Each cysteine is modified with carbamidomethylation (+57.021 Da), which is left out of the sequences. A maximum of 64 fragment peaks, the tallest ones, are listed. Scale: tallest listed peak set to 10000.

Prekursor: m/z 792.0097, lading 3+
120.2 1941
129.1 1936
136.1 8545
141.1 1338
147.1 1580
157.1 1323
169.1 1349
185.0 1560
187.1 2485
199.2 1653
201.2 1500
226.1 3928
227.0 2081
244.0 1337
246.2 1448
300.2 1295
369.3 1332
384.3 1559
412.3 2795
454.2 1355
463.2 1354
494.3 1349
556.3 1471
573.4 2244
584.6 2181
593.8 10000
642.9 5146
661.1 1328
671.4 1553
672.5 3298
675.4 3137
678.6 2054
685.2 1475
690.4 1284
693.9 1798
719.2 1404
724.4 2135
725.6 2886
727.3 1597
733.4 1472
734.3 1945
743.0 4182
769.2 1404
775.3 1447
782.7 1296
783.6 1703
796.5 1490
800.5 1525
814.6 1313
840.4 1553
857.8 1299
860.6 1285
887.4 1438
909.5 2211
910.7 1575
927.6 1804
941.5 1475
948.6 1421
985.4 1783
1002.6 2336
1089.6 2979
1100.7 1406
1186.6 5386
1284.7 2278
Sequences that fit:
#1 ADEPQWSLYPSDSQVS[+79.9663]EEVK (98%)
Modifications: phosphorylation on S16
Theoretical neutral mass: 2373.0050 Da
Error: +1.0 ppm
Explained intensity: 44%
Backbone bonds with an ion: 10 of 19
Protein match: Secretogranin-1 (CHGB, P05060)
Location: 134-153
Taxon: Homo sapiens
Neutral mass: 2373.007 Da
Annotated peaks: 147.1 y1 +K; 246.2 y2 +V; 671.4 y5 +S[+79.9663]EE; 985.4 y8 +SQV; 1100.7 y9 +D; 1284.7 y11 +PS; 642.9 y11++; 724.4 y12++ +Y; 187.1 b2 +AD; 727.3 b6; 814.6 b7 +S; 927.6 b8 +L; 129.1 y1-H2O; 573.4 y5-H3PO4; 672.5 y6-H3PO4; 800.5 y7-H3PO4; 1002.6 y9-H3PO4; 1089.6 y10-H3PO4; 1186.6 y11-H3PO4; 675.4 y12-H3PO4++; 169.1 b2-H2O; 796.5 b7-H2O; 909.5 b8-H2O; 136.1 imm Y

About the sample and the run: The sample comes from Homo sapiens. Sample conditions: material: fresh frozen brain tissue; clinical group: glioblastoma multiforme. The measurements were made on Orbitrap Fusion Lumos. The fragment scans are low resolution (about ±0.5 m/z).